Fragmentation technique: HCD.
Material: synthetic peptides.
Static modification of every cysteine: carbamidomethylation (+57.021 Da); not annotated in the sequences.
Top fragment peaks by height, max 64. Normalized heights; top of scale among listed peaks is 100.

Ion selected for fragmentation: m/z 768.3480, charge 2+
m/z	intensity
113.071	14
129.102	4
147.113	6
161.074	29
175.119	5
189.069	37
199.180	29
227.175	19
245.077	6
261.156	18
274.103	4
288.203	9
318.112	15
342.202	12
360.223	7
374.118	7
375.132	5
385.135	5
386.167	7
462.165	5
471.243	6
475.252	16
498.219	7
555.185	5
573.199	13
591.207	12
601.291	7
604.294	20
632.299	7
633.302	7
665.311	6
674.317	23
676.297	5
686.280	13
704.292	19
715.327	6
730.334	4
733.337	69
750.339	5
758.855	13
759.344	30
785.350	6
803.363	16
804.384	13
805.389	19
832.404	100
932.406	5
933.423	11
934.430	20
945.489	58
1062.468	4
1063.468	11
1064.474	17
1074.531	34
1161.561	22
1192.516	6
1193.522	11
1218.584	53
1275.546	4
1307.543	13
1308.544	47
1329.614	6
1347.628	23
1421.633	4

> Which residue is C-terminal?
Lysine (K)

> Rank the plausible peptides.
GMEGSEIVEEDVNK 0.99

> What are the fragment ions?
y1-H2O: 129.102
y1: 147.113
a2: 161.074
b2: 189.069
int. ED: 245.077
y2: 261.156
int. EGS: 274.103
b3: 318.112
y3: 360.223
int. EED: 374.118
b4: 375.132
b5: 462.165
y4: 475.252
b6-H2O: 573.199
b6: 591.207
y5: 604.294
y12-H2O^2+: 665.311
y12^2+: 674.317
a7: 676.297
b7-H2O: 686.280
b7: 704.292
y6-H2O: 715.327
y6: 733.337
p-H2O^2+: 759.344
b8-H2O: 785.350
b8: 803.363
y7: 832.404
b9: 932.406
y8: 945.489
y9: 1074.531
y10: 1161.561
y11: 1218.584
b12: 1275.546
y12-H2O: 1329.614
y12: 1347.628
Probable co-eluting peptide: LLDEEEATDNDLR, charge 2, m/z 766.86; its peaks: y1 175.119, b2 227.175, y2 288.203, b3 342.202, b4 471.243, y5 632.299, y7 804.384, y8 933.423, y9 1062.468